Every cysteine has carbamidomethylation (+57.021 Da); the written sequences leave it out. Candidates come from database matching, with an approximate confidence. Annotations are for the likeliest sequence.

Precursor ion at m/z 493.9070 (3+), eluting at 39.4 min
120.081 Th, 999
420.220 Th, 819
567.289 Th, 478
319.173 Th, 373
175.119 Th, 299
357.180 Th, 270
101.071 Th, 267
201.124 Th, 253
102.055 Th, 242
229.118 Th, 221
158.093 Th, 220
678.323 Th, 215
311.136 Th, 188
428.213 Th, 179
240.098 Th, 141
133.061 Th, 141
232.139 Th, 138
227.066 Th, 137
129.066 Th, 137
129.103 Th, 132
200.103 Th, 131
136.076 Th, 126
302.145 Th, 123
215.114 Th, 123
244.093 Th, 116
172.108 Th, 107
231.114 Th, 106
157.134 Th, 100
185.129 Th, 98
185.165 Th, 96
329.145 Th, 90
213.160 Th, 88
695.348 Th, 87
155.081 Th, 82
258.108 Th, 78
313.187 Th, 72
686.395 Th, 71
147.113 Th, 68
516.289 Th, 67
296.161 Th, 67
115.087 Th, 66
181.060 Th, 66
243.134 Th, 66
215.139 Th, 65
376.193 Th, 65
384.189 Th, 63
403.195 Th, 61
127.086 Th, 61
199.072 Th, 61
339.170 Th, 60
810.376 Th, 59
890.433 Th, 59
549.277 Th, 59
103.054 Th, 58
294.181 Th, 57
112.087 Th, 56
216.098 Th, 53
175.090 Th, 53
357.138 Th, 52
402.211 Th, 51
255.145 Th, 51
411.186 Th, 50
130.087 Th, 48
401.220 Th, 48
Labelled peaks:
175.119 y1 +R
232.139 y2 +G
319.173 y3 +S
420.220 y4 +T
567.289 y5 +F
695.348 y6 +Q
810.376 y7 +D
229.118 b2 +VE
357.180 b3 +Q
428.213 b4 +A
158.093 y1-NH3
215.114 y2-NH3
302.145 y3-NH3
402.211 y4-H2O
403.195 y4-NH3
549.277 y5-H2O
678.323 y6-NH3
339.170 b3-H2O
411.186 b4-NH3
201.124 a2
157.134 int(AL-CO)
172.108 int(QA-CO)
185.129 int(AL)
200.103 int(QA)
215.139 int(LE-CO)
216.098 int(DQ-CO)
240.098 int(EQ-H2O)
243.134 int(LE)
244.093 int(DQ)
258.108 int(EQ)
311.136 int(EQA-H2O)
313.187 int(QAL)
329.145 int(EQA)
101.071 immonium Q
102.055 immonium E
112.087 immonium R-NH3
120.081 immonium F
Top hit: VEQALEDQFTSGR
P(correct): 99%
Modifications: none; Elemental formula: C62H98N18O24; Theoretical neutral mass: 1478.7001 Da; Error: -0.7 ppm; Explained intensity: 77%; Organism: Drosophila melanogaster; Stretches of unproven order: V1-E2, L5-E6

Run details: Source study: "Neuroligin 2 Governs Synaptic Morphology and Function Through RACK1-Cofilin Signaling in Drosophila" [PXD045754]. Sampled organism(s): Drosophila melanogaster. Recorded for this sample: extract: affinity pull-down. The protein sample was treated with trypsin for digestion. The fragmentation method was HCD, and the measurements were made on Q Exactive.